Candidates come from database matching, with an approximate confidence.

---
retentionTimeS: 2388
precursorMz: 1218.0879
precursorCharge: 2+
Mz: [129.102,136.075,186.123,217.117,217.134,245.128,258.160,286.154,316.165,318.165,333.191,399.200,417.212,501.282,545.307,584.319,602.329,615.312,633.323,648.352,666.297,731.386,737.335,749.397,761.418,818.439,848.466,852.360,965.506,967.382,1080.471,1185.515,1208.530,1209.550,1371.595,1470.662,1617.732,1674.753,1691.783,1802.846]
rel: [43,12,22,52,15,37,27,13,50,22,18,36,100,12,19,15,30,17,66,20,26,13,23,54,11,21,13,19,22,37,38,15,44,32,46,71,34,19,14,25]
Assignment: WVGADHADDIQYVFGKPFATPT
Match confidence: very high, 99%
Mass error: +0.8 ppm | Share of listed intensity explained: 74% | Bonds covered: 14 of 21 | Protein match: Bile salt-activated lipase (CEL, P19835) | Organism: Homo sapiens
Fragment annotation: 217.117: y2; 318.165: y3; 633.323: y6; 761.418: y7; 818.439: y8; 965.506: y9; 286.154: b2; 666.297: b6; 737.335: b7; 852.360: b8; 967.382: b9; 1080.471: b10; 1208.530: b11; 1371.595: b12; 1470.662: b13; 1617.732: b14; 1674.753: b15; 1802.846: b16; 615.312: y6-18; 258.160: a2; 186.123: internal GK; 217.134: internal PF-28; 245.128: internal PF; 316.165: internal PFA; 333.191: internal FGK; 417.212: internal PFAT; 136.075: Imm-Y

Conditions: This one is from Homo sapiens. Acquired with HCD fragmentation.